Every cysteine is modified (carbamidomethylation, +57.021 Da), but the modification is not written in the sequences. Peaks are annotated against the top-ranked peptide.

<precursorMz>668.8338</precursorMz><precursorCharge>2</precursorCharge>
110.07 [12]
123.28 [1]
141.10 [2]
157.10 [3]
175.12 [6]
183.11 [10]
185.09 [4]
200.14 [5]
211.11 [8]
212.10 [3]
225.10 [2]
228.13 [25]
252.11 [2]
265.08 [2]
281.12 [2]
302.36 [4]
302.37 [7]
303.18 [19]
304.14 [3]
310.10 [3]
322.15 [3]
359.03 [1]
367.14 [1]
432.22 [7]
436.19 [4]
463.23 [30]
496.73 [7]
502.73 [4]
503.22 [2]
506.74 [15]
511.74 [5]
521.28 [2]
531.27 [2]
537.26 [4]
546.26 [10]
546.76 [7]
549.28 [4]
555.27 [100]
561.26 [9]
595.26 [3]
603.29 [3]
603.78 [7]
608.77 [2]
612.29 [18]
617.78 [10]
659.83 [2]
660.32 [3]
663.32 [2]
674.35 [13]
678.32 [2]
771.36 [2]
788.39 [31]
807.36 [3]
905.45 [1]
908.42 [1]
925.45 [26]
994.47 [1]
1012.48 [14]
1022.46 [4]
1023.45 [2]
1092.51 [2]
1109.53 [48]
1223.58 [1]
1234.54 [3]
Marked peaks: 110.07 is immonium H; 157.10 is int(PS-28); 175.12 is y1; 185.09 is int(PS); 200.14 is a2; 211.11 is b2-17; 212.10 is int(NP); 225.10 is int(SH); 228.13 is b2; 252.11 is int(HN); 303.18 is y2; 304.14 is int(PSH-18); 322.15 is int(PSH); 432.22 is y3; 436.19 is int(NPSH); 463.23 is y7(2+); 506.74 is y8(2+); 521.28 is a5; 531.27 is b5-18; 546.26 is y9-18(2+); 546.76 is y9-17(2+); 549.28 is b5; 555.27 is y9(2+); 561.26 is y4; 603.29 is y10-18(2+); 603.78 is y10-17(2+); 612.29 is y10(2+); 659.83 is prec-18(2+); 660.32 is prec-17(2+); 663.32 is b6; 674.35 is y5; 678.32 is int(PSHNLE); 771.36 is y6-17; 788.39 is y6; 905.45 is b8; 908.42 is y7-17; 925.45 is y7; 994.47 is y8-18; 1012.48 is y8; 1092.51 is y9-17; 1109.53 is y9; 1223.58 is y10
Putative IDs:
- INPSHNLEEQR | 0.99
Mods: none
Formula: C55H89N19O20
Matched intensity: 85%
Bond coverage: 10 of 10
Order not shown by the fragments: none

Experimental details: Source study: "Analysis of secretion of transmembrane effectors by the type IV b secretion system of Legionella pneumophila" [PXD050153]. Source species: Legionella pneumophila. Proteins were subjected to digestion with trypsin. The fragmentation method was HCD, and the measurements were made on Q Exactive.